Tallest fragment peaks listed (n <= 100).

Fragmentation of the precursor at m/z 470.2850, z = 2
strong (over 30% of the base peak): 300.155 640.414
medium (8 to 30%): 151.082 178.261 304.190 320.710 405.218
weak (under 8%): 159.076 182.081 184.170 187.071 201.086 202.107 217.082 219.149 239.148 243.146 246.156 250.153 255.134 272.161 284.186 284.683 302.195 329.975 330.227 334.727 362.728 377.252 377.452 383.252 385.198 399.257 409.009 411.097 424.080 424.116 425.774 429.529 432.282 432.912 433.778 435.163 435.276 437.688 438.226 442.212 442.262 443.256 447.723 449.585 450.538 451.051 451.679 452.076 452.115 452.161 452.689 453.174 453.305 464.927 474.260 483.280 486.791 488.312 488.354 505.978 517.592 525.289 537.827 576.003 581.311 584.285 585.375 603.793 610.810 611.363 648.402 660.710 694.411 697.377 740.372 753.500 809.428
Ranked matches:
#1 DAIPLAIAR | 70%
#2 other | 30%
Neutral mass: 938.555 Da
Fragment ions:
* 159.08 = a2
* 187.07 = b2
* 246.16 = y2
* 272.16 = a3
* 300.16 = b3
* 320.71 = y6(2+)
* 377.25 = y7(2+)
* 640.41 = y6
* 694.41 = b7
* 753.50 = y7

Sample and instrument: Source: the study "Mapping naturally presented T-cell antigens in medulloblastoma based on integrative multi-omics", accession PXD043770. Biological source: Homo sapiens. Conditions of this sample: material: brain tumor tissue; clinical group: medulloblastoma; extract: HLA class I immunoprecipitation (W6/32). Enzyme: none (no digestion step). Data were collected with CID fragmentation on Orbitrap Fusion Lumos.